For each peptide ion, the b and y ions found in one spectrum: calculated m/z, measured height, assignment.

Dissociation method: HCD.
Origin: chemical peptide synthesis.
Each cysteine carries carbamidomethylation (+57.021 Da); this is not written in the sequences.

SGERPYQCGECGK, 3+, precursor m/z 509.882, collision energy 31
145.061 28 (b2)
147.113 36 (y1)
204.134 15 (y2)
264.132 13 (b5²⁺)
345.664 14 (b6²⁺)
355.633 10 (y6²⁺)
364.165 36 (y3)
409.693 31 (b7²⁺)
430.204 28 (b4)
489.709 7 (b8²⁺)
493.208 16 (y4)
527.257 7 (b5)
550.229 76 (y5)
627.771 22 (y10²⁺)
690.321 58 (b6)
692.293 52 (y11²⁺)
710.260 100 (y6)
720.803 51 (y12²⁺)
818.379 34 (b7)

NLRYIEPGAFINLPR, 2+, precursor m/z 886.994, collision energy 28
175.119 1 (y1)
228.134 1 (b2)
272.172 1 (y2)
384.235 1 (b3)
385.256 1 (y3)
499.299 1 (y4)
507.772 1 (b9²⁺)
547.299 1 (b4)
581.306 1 (b10²⁺)
637.848 1 (b11²⁺)
660.383 1 (b5)
694.870 1 (b12²⁺)
695.380 1 (y12²⁺)
751.412 1 (b13²⁺)
773.430 1 (y13²⁺)
789.425 2 (b6)
829.972 1 (y14²⁺)
830.488 1 (y7)
887.510 100 (y8)
984.562 2 (y9)
1014.537 1 (b9)
1113.605 1 (y10)
1161.605 1 (b10)
1226.689 1 (y11)
1274.689 1 (b11)
1388.732 1 (b12)
1389.753 1 (y12)

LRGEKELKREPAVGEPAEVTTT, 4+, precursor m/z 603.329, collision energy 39
120.066 43 (y1)
221.113 32 (y2)
270.192 4 (b2)
456.257 6 (b4)
469.940 8 (b12³⁺)
502.963 10 (b13³⁺)
521.970 10 (b14³⁺)
564.985 33 (b15³⁺)
597.336 20 (b16³⁺)
620.362 12 (b10²⁺)
621.015 8 (b17³⁺)
664.029 5 (b18³⁺)
704.407 17 (b12²⁺)
713.394 10 (b6)
753.941 24 (b13²⁺)
782.452 27 (b14²⁺)
846.973 100 (b15²⁺)
931.018 19 (b17²⁺)
995.539 35 (b18²⁺)

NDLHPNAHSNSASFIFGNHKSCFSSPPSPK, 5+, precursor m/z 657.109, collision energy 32
147.113 15 (y1)
230.077 28 (b2)
244.166 55 (y2)
263.155 28 (y5²⁺)
306.671 2 (y6²⁺)
331.198 9 (y3)
343.161 17 (b3)
420.190 8 (b12³⁺)
428.250 25 (y4)
449.201 3 (b13³⁺)
450.210 7 (b8²⁺)
453.556 2 (y12³⁺)
480.220 38 (b4)
493.726 13 (b9²⁺)
510.577 6 (y14³⁺)
525.303 100 (y5)
550.747 13 (b10²⁺)
559.600 23 (y15³⁺)
577.273 4 (b5)
594.263 19 (b11²⁺)
597.294 6 (y16³⁺)
611.300 11 (y11²⁺)
612.335 33 (y6)
629.782 29 (b12²⁺)
646.317 5 (y17³⁺)
673.298 67 (b13²⁺)
675.328 8 (y18³⁺)
679.830 18 (y12²⁺)
699.367 35 (y7)
736.851 9 (y13²⁺)
746.832 29 (b14²⁺)
759.358 4 (b21³⁺)
762.353 11 (b7)
765.362 47 (y14²⁺)
803.374 17 (b15²⁺)
838.896 71 (y15²⁺)
846.436 7 (y8)
864.408 4 (y24³⁺)
895.438 15 (y16²⁺)
899.412 7 (b8)
1006.466 5 (y9)
1012.488 8 (y18²⁺)
1013.458 9 (b28³⁺)
1093.498 17 (y10)
1221.593 6 (y11)

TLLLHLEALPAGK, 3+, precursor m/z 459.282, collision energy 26
147.113 2 (y1)
186.616 2 (y4²⁺)
204.134 6 (y2)
215.139 22 (b2)
243.158 1 (y5²⁺)
275.171 2 (y3)
328.223 2 (b3)
346.229 2 (b6²⁺)
372.224 28 (y4)
399.740 1 (y8²⁺)
410.750 1 (b7²⁺)
468.269 62 (y9²⁺)
485.308 3 (y5)
524.811 21 (y10²⁺)
556.345 7 (y6)
578.366 2 (b5)
581.353 100 (y11²⁺)
637.895 21 (y12²⁺)
685.388 14 (y7)
691.450 1 (b6)
798.472 20 (y8)
820.493 1 (b7)
891.530 4 (b8)
935.531 6 (y9)
1004.614 1 (b9)
1048.615 1 (y10)

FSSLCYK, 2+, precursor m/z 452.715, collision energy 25
147.113 4 (y1)
235.108 29 (b2)
310.176 9 (y2)
322.140 1 (b3)
335.665 1 (y5²⁺)
379.181 2 (y6²⁺)
470.207 19 (y3)
583.291 13 (y4)
670.323 100 (y5)
757.355 91 (y6)

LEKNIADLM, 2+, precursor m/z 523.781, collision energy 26
150.058 69 (y1)
243.134 18 (b2)
263.142 42 (y2)
371.229 2 (b3)
378.169 6 (y3)
392.714 24 (b7²⁺)
449.256 19 (b8²⁺)
485.272 5 (b4)
598.356 15 (b5)
669.393 19 (b6)
784.420 100 (b7)
804.428 33 (y7)
897.504 51 (b8)
933.471 13 (y8)

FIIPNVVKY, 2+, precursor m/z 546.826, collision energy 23
182.081 3 (y1)
261.160 80 (b2)
310.176 10 (y2)
360.208 5 (y6²⁺)
374.244 26 (b3)
409.245 2 (y3)
416.750 20 (y7²⁺)
456.289 1 (b8²⁺)
471.297 1 (b4)
508.313 1 (y4)
585.340 1 (b5)
622.356 1 (y5)
684.408 2 (b6)
719.409 100 (y6)
783.476 8 (b7)
832.493 56 (y7)
911.571 2 (b8)
945.577 2 (y8)

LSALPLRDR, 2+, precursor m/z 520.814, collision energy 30
175.119 100 (y1)
201.123 22 (b2)
272.160 49 (b3)
290.146 4 (y2)
328.696 34 (y5²⁺)
385.238 25 (y6²⁺)
385.245 25 (b4)
420.756 22 (y7²⁺)
464.272 31 (y8²⁺)
559.331 3 (y4)
656.384 56 (y5)
751.482 3 (b7)
769.468 3 (y6)
840.505 6 (y7)
866.509 75 (b8)
927.537 7 (y8)